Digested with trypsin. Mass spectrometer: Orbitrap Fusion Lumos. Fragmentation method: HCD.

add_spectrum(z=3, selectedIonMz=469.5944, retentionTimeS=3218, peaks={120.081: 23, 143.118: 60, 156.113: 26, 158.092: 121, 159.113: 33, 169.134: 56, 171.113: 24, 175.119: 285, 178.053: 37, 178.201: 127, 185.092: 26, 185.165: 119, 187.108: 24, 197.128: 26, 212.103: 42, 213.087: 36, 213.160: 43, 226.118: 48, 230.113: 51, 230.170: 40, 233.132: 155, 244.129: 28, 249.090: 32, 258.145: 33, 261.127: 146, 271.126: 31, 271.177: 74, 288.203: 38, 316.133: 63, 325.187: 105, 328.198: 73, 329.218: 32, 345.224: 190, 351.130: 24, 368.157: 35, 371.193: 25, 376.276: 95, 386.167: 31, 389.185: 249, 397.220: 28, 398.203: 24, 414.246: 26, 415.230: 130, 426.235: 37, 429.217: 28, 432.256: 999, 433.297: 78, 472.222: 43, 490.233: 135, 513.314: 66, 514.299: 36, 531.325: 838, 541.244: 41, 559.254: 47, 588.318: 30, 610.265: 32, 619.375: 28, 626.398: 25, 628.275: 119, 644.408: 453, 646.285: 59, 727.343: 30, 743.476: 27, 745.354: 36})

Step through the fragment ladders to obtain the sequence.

For the precursor at m/z 469.5944 in charge state 3+, the neutral mass is 1405.761 Da.

The y ladder begins at 19.018 (water plus a proton) and is read from the C-terminus:
y1 175.119: +156.101 = R
y2 288.203: +113.084 = L/I
y3 345.224: +57.021 = G
y4 432.256: +87.032 = S
y5 531.325: +99.069 = V
y6 644.408: +113.083 = L/I
y7 743.476: +99.068 = V
Between the last y ion and the whole peptide (MH+): 663.29 = an unassigned stretch

From the N-terminus, the b series, with one proton (1.007) as its origin:
b2 261.127: +260.120 = possibly L/I + M(+15.99), or P + Y (order not shown)
b3 389.185: +128.058 = Q
b4 490.233: +101.048 = T

The complement of y 743.476 lies 174.07 from b 490.233: maybe S + S

Partial sequence: [260.120 Da]QT[174.07 Da]VLVSGLR. Read L as L or I.

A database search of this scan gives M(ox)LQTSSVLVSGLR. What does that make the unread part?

260.120 = M(ox)L (calculated 260.119)
174.07 = SS (calculated 174.064)
Whole peptide: calculated 1405.760 Da, measured 1405.761.

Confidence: 99%
Peak labels:
m/z 143.118: internal GL-CO
m/z 158.092: y1-NH3
m/z 159.113: internal SV-CO
m/z 171.113: internal GL
m/z 175.119: y1
m/z 185.165: internal VL-CO
m/z 187.108: internal SV
m/z 197.128: b2-CH4SO
m/z 212.103: internal QT-H2O
m/z 213.160: internal VL
m/z 226.118: internal VSG-H2O
m/z 230.113: internal QT
m/z 233.132: a2
m/z 244.129: internal VSG
m/z 258.145: internal SGL
m/z 261.127: b2
m/z 271.177: y2-NH3
m/z 288.203: y2
m/z 325.187: b3-CH4SO
m/z 328.198: y3-NH3
m/z 345.224: y3
m/z 389.185: b3
m/z 414.246: y4-H2O
m/z 415.230: y4-NH3
m/z 426.235: b4-CH4SO
m/z 432.256: y4
m/z 472.222: b4-H2O
m/z 490.233: b4
m/z 513.314: y5-H2O
m/z 514.299: y5-NH3
m/z 531.325: y5
m/z 559.254: b5-H2O
m/z 626.398: y6-H2O
m/z 644.408: y6
m/z 646.285: b6-H2O
m/z 743.476: y7
m/z 745.354: b7-H2O